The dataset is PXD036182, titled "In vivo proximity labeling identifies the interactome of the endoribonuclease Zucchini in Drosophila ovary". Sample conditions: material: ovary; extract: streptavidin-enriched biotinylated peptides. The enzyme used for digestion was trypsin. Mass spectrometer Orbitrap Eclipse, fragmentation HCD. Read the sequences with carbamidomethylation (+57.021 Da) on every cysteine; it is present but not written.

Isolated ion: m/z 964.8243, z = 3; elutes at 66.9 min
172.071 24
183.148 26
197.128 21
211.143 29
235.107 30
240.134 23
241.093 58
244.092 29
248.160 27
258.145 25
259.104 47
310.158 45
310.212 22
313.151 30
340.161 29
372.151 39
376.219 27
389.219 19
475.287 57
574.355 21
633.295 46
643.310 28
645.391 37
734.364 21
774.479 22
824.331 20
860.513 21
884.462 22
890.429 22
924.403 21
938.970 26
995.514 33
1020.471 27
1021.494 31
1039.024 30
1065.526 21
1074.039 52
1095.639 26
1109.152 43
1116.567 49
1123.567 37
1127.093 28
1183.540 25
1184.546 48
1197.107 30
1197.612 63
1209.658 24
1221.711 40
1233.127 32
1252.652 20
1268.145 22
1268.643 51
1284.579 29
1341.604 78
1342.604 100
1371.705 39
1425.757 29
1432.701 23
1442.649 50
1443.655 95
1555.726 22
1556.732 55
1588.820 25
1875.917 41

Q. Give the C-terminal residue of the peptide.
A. K = lysine.

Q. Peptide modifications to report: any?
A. None.

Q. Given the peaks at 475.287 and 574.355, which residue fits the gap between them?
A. Observed difference: 99.068. Matching residue: valine (V). Residue mass: 99.068.

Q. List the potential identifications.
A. GNSVAAFVASINSSYSQWYSKAVVQTK
P(correct): 0.99

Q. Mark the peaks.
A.
1197.612 y21^2 iso1
241.093 b3-H2O
475.287 y4
1074.039 y19^2
1268.643 y23^2 iso1
259.104 b3
1875.917 y16
1123.567 y20^2
645.391 y6
1197.107 y21^2
340.161 b4-H2O
376.219 y3
248.160 y2
258.145 internal-SVA
172.071 b2
1209.658 y10
240.134 internal-SVA-H2O
1555.726 b16
1268.145 y23^2
1065.526 y19-NH3^2
574.355 y5
860.513 y8
389.219 internal-VAAF

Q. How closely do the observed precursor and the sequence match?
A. Taking 964.8224 as the calculated m/z, the error equals +2.0 ppm.

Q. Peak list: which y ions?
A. y2, y3, y4, y5, y6, y8, y10, y16, y19, y20, y21 and y23.

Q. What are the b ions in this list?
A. b2, b3 and b16.

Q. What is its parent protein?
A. Protein argonaute-3 (AGO3, Q7PLK0), residues 652 to 678.